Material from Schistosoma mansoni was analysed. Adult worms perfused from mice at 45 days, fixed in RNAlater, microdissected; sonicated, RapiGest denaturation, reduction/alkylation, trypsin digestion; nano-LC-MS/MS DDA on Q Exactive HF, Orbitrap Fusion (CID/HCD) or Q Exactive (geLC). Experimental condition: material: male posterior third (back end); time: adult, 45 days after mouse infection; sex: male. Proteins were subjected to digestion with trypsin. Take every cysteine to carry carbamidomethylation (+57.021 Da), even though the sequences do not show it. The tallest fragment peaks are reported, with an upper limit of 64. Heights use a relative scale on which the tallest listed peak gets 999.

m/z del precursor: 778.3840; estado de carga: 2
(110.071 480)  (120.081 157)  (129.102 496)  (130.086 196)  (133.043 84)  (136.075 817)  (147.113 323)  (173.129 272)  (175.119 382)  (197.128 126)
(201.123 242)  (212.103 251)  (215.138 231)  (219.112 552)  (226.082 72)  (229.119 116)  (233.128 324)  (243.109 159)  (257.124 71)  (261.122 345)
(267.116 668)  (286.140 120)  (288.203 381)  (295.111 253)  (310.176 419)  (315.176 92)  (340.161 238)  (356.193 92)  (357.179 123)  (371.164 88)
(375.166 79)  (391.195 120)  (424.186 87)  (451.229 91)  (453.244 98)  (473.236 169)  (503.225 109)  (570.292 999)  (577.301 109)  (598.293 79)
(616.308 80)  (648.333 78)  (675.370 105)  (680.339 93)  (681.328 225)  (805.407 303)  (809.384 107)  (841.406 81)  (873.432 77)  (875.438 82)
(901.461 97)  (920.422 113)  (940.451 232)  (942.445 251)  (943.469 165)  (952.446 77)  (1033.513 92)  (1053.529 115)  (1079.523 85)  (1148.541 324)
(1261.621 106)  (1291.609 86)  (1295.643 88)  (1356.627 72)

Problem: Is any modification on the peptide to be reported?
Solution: No.

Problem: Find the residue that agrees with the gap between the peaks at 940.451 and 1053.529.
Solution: They sit 113.078 apart, and that matches leucine or isoleucine (L/I) (residue mass 113.084).

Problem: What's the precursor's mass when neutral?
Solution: From (m/z − 1.00728) × 2 we get 1554.753 Da.

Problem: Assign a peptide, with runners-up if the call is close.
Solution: YPNQLNQQPYYK (0.99)

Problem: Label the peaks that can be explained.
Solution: 129.102 (y1-H2O+), 130.086 (y1-NH3+), 136.075 (immonium Y), 147.113 (y1+), 233.128 (a2+), 243.109 (b2-H2O+), 261.122 (b2+), 310.176 (y2+), 340.161 (int PNQ), 356.193 (int NQL), 371.164 (int NQQ), 375.166 (b3+), 424.186 (int PYY), 453.244 (int PNQL), 473.236 (y3+), 503.225 (b4+), 570.292 (y4+), 598.293 (b5-H2O+), 616.308 (b5+), 681.328 (y5-NH3+), 809.384 (y6-NH3+), 940.451 (y7+), 1053.529 (y8+), 1295.643 (y10+)

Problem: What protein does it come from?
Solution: SH2 domain-containing protein (A0A5K4F5P4), residues 139 to 150 (other genes whose proteins hold it: 2).

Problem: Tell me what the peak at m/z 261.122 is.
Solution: The annotation at m/z 261.122 is b2+, which stands for the first 2 residues (YP), charge 1+.